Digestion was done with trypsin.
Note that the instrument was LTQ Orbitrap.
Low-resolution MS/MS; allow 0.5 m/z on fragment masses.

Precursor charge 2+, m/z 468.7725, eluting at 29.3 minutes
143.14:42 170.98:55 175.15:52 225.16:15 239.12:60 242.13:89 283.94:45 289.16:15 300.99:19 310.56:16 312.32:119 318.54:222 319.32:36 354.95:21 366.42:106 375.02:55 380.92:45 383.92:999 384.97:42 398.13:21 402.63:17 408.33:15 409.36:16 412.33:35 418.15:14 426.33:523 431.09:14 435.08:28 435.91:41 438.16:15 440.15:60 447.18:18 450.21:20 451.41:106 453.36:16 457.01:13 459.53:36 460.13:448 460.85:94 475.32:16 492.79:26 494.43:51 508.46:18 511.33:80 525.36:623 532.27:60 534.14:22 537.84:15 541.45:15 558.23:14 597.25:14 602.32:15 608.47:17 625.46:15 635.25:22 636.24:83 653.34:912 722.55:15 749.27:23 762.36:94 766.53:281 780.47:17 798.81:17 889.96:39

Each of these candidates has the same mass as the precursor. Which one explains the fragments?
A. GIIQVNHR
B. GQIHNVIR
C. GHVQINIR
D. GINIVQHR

Candidate A. For the b and y ions, the match counts are 14 for A, 5 for B, 4 for C and 9 for D.

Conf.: high, 99%
Assignments: 143.14 a(2)+, 170.98 b(2)+, 175.15 y(1)+, 312.32 y(2)+, 383.92 y(6)++, 412.33 b(4)+, 426.33 y(3)+, 460.13 precursor-H2O++, 494.43 b(5)-NH3+, 511.33 b(5)+, 525.36 y(4)+, 636.24 y(5)-NH3+, 653.34 y(5)+, 762.36 b(7)+, 766.53 y(6)+